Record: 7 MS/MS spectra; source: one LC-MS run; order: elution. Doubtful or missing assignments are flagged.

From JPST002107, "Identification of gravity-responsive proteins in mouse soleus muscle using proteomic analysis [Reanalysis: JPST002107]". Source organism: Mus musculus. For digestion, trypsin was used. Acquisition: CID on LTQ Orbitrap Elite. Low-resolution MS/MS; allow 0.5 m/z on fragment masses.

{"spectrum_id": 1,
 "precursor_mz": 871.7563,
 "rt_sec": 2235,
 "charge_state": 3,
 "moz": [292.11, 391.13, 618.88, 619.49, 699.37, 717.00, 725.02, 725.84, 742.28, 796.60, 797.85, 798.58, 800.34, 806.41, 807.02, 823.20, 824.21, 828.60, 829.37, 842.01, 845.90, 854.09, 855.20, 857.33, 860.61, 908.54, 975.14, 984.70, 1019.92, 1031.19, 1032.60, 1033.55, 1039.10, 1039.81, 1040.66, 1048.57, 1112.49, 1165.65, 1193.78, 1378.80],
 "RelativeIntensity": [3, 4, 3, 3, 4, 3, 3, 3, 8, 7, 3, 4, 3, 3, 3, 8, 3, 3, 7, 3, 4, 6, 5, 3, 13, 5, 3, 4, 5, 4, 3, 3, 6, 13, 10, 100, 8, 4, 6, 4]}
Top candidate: LNYKPQEEYPDLSKH[Carbamidomethyl]NNHMAK
Confidence in the match: outside chance, 15%
Could also be: LNYKPQEEYPDLSKHNNH[Carbamidomethyl]MAK (outside chance, 15%); LNYKPQEEYPDLSKHNNHM[Carbamidomethyl]AK (outside chance, 5%)
Annotated peaks for the leading candidate:
391.13 b3
618.88 y10++
725.02 y12++
806.41 y13++
908.54 y7
1039.81 y17-NH3++
1165.65 b9
1193.78 y19++

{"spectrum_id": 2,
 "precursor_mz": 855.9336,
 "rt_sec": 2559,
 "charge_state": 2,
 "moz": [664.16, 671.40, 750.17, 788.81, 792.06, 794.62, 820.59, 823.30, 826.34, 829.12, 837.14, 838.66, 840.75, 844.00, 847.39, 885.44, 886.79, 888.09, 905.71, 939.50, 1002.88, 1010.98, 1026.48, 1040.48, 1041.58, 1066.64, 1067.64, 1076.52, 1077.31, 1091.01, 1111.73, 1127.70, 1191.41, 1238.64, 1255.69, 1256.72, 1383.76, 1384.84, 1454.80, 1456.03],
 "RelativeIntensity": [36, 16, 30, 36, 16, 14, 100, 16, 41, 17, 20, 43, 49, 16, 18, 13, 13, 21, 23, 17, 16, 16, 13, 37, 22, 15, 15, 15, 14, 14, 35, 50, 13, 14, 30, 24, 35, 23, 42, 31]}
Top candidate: [Carbamidomethyl]-AKAGAGSATLSMAYAGAR
Confidence in the match: uncertain, 45%
Could also be: AK[Carbamidomethyl]AGAGSATLSMAYAGAR (outside chance, 25%)
Annotated peaks for the leading candidate:
664.16 y14++
671.40 b8
792.06 y17++
826.34 y8
885.44 b10
939.50 y9
1040.48 y10
1041.58 y10 isotope
1111.73 y11
1238.64 y13-NH3
1255.69 y13
1256.72 y13 isotope
1383.76 y15
1384.84 y15 isotope
1454.80 y16

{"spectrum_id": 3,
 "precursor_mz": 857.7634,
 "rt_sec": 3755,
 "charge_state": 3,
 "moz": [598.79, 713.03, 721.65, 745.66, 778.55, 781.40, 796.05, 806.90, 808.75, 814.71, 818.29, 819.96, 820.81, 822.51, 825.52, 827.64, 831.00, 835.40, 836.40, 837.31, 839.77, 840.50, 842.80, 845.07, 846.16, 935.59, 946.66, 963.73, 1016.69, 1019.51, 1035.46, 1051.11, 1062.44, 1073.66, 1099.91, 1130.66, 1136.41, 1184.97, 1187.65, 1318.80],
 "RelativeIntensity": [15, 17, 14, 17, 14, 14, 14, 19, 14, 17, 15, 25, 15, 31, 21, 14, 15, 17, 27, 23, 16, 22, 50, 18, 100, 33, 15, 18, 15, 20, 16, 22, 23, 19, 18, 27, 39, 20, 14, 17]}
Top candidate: WNTEDK[Carbamidomethyl]VSHVSTGGGASLELLEGK
Confidence in the match: outside chance, 15%
Could also be: WNTEDKVSH[Carbamidomethyl]VSTGGGASLELLEGK (outside chance, 5%); [Carbamidomethyl]-WNTEDKVSHVSTGGGASLELLEGK (outside chance, 5%)
Annotated peaks for the leading candidate:
721.65 b12++
796.05 y23+++
806.90 b15++
842.80 b16++
963.73 y19++
1016.69 y10
1073.66 y11
1130.66 y12
1136.41 y22++
1318.80 y14

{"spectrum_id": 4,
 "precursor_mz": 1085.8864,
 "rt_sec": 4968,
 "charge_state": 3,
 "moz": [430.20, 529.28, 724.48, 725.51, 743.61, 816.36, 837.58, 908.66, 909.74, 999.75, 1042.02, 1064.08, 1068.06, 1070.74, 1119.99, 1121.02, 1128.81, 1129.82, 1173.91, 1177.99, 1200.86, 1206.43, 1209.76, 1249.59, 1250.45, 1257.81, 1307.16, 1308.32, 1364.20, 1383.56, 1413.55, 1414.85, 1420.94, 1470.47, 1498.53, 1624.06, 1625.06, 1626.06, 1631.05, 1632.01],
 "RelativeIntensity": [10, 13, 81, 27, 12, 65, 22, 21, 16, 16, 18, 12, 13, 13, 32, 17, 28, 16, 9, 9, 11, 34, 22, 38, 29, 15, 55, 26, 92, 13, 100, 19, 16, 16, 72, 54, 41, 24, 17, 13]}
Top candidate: no reliable match

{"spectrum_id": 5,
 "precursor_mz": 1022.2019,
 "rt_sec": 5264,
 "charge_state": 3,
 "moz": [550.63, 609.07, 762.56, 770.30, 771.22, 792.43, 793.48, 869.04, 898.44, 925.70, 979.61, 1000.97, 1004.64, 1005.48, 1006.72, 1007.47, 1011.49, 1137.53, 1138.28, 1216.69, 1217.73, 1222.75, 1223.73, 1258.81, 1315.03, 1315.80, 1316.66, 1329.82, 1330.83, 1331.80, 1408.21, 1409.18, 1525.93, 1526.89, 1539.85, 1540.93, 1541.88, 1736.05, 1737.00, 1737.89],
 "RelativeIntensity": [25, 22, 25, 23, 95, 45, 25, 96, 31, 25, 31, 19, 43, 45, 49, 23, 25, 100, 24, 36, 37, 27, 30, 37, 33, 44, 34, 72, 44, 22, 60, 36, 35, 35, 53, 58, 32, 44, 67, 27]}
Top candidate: HIADLAGNPDLVLPVPAFNVINGGSH[Carbamidomethyl]AGNK
Confidence in the match: outside chance, 30%
Annotated peaks:
609.07 b12++
770.30 y15++
792.43 b8
793.48 b8 isotope
898.44 y9
1004.64 b10
1011.49 y10
1137.53 y22++
1216.69 b12
1222.75 y24++
1315.03 y26++
1329.82 b13
1330.83 b13 isotope
1408.21 y28++
1525.93 b15
1526.89 b15 isotope
1539.85 y15
1540.93 y15 isotope
1736.05 y17

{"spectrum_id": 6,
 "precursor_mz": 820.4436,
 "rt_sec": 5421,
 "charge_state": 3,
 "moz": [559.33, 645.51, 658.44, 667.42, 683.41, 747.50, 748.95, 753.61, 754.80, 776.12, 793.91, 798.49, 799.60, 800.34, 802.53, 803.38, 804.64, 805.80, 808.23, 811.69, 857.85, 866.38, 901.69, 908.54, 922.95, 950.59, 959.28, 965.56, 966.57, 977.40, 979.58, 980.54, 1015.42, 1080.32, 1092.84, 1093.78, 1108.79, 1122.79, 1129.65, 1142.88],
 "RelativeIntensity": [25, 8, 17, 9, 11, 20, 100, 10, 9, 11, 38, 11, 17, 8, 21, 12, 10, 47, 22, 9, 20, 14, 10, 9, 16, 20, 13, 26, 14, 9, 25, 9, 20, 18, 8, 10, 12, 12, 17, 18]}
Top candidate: LLREELQLLQEQ[Deamidated]GSYVGEVVR
Confidence in the match: uncertain, 40%
Could also be: LLREELQLLQEQGSYVGEVVR with an M+1 precursor (outside chance, 25%); LLREELQLLQ[Deamidated]EQGSYVGEVVR (outside chance, 20%); LLREELQ[Deamidated]LLQEQGSYVGEVVR (outside chance, 5%)
Annotated peaks for the leading candidate:
559.33 y5
658.44 y6
683.41 b11++
908.54 y8
965.56 y9
966.57 y9 isotope
979.58 b17++
1093.78 b19++
1108.79 b9

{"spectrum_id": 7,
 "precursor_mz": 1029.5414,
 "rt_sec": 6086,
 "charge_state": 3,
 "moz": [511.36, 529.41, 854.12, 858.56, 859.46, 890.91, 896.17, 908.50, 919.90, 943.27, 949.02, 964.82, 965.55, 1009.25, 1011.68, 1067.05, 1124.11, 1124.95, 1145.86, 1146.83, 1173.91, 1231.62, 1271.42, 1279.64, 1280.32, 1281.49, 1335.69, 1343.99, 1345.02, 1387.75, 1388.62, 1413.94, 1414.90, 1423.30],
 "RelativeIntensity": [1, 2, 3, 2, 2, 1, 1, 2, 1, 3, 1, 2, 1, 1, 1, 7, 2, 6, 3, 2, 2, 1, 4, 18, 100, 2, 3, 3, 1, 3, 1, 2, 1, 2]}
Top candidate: ELASQPDVDGFLVGGASLK[Carbamidomethyl]PEFVDIINAK
Confidence in the match: outside chance, 30%
Could also be: ELASQPDVDGFLVGGASLKPE[Carbamidomethyl]FVDIINAK (outside chance, 5%)
Annotated peaks for the leading candidate:
858.56 y16++
908.50 y17++
1067.05 y20++
1145.86 y10
1146.83 y10 isotope
1279.64 y24++
1343.99 y25++